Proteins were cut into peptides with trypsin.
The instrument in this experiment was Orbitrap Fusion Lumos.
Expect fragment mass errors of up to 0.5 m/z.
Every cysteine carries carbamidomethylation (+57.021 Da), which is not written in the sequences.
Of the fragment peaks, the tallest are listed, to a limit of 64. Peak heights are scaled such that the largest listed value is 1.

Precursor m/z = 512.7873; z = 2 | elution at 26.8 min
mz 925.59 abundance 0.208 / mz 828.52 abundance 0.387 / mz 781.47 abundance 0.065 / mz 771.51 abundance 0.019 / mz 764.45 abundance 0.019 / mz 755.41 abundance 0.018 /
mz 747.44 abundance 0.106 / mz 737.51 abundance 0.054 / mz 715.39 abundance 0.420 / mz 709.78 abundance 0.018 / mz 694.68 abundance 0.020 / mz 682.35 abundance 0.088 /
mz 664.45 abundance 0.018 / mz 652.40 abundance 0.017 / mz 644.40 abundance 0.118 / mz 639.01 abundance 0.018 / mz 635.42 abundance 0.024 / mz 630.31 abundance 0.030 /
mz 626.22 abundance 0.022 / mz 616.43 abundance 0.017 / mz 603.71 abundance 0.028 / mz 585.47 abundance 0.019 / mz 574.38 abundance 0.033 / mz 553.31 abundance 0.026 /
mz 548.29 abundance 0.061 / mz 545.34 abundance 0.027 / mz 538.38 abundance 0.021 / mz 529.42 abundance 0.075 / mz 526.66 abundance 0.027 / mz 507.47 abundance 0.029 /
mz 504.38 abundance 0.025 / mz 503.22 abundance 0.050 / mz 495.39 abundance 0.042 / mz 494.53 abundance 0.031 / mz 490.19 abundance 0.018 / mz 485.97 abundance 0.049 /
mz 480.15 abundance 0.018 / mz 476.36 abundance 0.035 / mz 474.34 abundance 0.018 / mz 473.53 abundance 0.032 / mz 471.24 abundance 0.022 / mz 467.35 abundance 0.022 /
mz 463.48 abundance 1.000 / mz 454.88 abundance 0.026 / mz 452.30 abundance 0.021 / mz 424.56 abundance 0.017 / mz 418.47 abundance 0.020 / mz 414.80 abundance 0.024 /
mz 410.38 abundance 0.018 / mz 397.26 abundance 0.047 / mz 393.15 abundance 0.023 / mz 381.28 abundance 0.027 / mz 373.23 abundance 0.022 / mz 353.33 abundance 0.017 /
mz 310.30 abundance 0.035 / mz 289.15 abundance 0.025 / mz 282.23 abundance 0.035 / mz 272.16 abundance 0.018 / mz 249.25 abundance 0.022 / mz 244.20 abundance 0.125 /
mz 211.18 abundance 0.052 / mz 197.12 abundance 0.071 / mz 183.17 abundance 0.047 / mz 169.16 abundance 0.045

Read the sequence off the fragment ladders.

For the precursor at m/z 512.7873 in charge state 2+, the neutral mass is 1023.560 Da.

We read the y series from the C-terminus, starting from water plus a proton (19.018):
y2 244.20: +225.18 = a gap that could be K/Q + P
y3 373.23: +129.03 = E
y ion 529.42: +156.19 = a gap that could be R, or G + V
y ion 644.40: +114.98 = D
y ion 715.39: +70.99 = A
y ion 828.52: +113.13 = L/I
y ion 925.59: +97.07 = P
How far from the last y ion to MH+? 98.98 = V

b series, N-terminal residue first, counted from a proton (1.007):
b2 197.12: +196.11 = a gap that could be P + V
b3 310.30: +113.18 = L/I
b4 381.28: +70.98 = A
b6 553.31: +172.03 = a gap that could be A + T, or D + G
b7 652.40: +99.09 = V
b8 781.47: +129.07 = E
Subtracting water and the last b ion from MH+: 225.09 = a gap that could be K/Q + P

The complement of y 529.42 lies 57.16 from b 553.31: G

So far the sequence reads VPLADGVE<225.18>, with masses in place of the unread parts. Each L may be isoleucine.

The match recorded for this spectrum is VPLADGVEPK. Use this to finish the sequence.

225.18: PK, 225.148 by calculation
Calculated mass 1023.560 Da; observed 1023.560 Da.

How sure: very strong
Peak annotations: y2 +PK = 244.20 | y3 +E = 373.23 | y5 +GV = 529.42 | y6 +D = 644.40 | y7 +A = 715.39 | y8 +L = 828.52 | y8++ = 414.80 | y9 +P = 925.59 | y9++ = 463.48 | b2 +VP = 197.12 | b3 +L = 310.30 | b4 +A = 381.28 | b6 +DG = 553.31 | b7 +V = 652.40 | b8 +E = 781.47 | a2 = 169.16 | a3 = 282.23